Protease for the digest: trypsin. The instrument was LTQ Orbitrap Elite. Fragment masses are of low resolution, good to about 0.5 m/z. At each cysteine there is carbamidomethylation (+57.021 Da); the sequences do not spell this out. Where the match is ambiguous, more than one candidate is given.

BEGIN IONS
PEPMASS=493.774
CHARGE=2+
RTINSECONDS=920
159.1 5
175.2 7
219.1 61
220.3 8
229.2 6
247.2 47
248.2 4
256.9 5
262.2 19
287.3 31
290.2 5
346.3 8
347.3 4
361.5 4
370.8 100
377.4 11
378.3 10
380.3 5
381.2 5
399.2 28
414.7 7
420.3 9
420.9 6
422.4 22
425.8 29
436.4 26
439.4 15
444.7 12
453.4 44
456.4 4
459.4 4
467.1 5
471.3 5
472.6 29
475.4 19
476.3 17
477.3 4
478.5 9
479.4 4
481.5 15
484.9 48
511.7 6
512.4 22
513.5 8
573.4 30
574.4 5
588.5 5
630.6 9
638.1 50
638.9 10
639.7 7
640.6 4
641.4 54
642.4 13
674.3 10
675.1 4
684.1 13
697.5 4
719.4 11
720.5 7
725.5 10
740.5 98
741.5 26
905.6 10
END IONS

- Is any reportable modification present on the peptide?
  No modifications to list.

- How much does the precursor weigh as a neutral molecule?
  Using (m/z − 1.00728) × 2, the mass is 985.533 Da.

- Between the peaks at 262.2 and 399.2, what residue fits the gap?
  Here the gap is 137.0, a match for histidine (H) with its residue mass of 137.1.

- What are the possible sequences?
  FVVELHSR
Reliability: 0.99

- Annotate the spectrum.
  {"370.8": "y6²⁺", "740.5": "y6", "219.1": "a2", "641.4": "y5", "484.9": "precursor-H2O²⁺", "247.2": "b2", "399.2": "y3", "741.5": "y6 M+1", "512.4": "y4", "475.4": "b4", "262.2": "y2", "642.4": "y5 M+1", "725.5": "b6", "420.3": "y7²⁺", "346.3": "b3", "513.5": "y4 M+1", "175.2": "y1", "229.2": "b2-H2O", "381.2": "y3-H2O", "256.9": "y4²⁺", "588.5": "b5", "697.5": "a6"}

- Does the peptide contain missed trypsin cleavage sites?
  No site was missed.

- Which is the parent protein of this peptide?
  AAA+ ATPase domain-containing protein (Tb06.2N9.620, Q584X8), residues 349 to 356.

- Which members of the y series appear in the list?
  y1, y2, y3, y4, y5, y6 and y7.

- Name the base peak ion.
  The ion y6²⁺ gives the peak at m/z 370.8; it corresponds to the last 6 residues (VELHSR), charge 2+.